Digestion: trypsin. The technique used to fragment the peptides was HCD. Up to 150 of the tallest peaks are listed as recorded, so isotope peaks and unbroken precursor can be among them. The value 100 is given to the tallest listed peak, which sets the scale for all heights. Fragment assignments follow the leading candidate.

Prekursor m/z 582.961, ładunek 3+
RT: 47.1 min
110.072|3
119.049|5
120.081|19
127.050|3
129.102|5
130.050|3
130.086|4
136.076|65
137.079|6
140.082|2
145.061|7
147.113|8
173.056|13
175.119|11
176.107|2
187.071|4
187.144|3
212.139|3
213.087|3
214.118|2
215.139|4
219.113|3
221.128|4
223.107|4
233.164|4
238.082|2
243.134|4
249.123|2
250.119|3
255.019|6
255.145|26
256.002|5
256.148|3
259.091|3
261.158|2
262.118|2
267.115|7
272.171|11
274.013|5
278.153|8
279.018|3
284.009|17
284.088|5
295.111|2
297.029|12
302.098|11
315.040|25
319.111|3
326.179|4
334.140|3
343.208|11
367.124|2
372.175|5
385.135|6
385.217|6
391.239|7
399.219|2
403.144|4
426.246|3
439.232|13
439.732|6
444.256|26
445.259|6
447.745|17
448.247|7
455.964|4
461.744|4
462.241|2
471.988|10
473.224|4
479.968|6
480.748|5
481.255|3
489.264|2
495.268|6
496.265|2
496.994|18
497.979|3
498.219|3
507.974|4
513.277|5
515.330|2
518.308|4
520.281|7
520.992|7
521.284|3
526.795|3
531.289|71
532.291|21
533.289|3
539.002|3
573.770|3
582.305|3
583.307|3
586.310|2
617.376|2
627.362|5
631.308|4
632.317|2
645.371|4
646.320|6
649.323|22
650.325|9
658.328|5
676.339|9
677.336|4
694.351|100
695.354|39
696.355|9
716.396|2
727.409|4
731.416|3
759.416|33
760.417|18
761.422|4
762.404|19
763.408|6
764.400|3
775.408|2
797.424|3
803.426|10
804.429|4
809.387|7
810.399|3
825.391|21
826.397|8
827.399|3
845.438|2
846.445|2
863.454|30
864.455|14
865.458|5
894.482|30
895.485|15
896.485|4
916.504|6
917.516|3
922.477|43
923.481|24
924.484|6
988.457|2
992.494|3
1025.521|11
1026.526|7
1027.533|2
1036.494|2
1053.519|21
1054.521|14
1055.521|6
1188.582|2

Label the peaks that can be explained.
120.08 Imm-F, 136.08 Imm-Y, 137.08 Imm-Y 13C, 175.12 y1, 214.12 y4-NH3^2, 233.16 internal LF-CO, 255.15 y2-NH3, 256.15 y2-NH3 13C, 261.16 internal LF, 262.12 internal FN, 267.12 internal YM-CO, 272.17 y2, 295.11 internal YM, 326.18 y3-NH3, 343.21 y3, 385.22 b3, 426.25 y4-H2O, 444.26 y4, 445.26 y4 13C, 461.74 b7^2, 462.24 b7^2 13C, 513.28 y5-H2O, 531.29 y5, 532.29 internal DRLF, 533.29 internal DRLF 13C, 617.38 a5, 627.36 b5-H2O, 645.37 b5, 676.34 y6-H2O, 694.35 y6, 695.35 y6 13C, 696.36 y6 13C2, 731.42 a6, 759.42 b6, 760.42 b6 13C, 761.42 b6 13C2, 825.39 y7, 826.40 y7 13C, 827.40 y7 13C2, 894.48 a7, 895.49 a7 13C, 896.49 a7 13C2, 922.48 b7, 923.48 b7 13C, 924.48 b7 13C2, 988.46 y8, 1025.52 a8, 1026.53 a8 13C, 1027.53 a8 13C2, 1036.49 b8-NH3, 1053.52 b8, 1054.52 b8 13C, 1055.52 b8 13C2

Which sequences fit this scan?
IDRLFNYMYSTAPR
Estimated confidence: almost certain, 99%

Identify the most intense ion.
Assignment for m/z 694.351: y6, i.e. the last 6 residues (YSTAPR), charge 1+.

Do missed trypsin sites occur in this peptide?
It contains 1, located after R3.

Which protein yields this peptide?
[Pyruvate dehydrogenase (acetyl-transferring)] kinase isozyme 1, mitochondrial (PDK1, Q15118), residues 328 to 341; number of other genes with the same peptide: 1.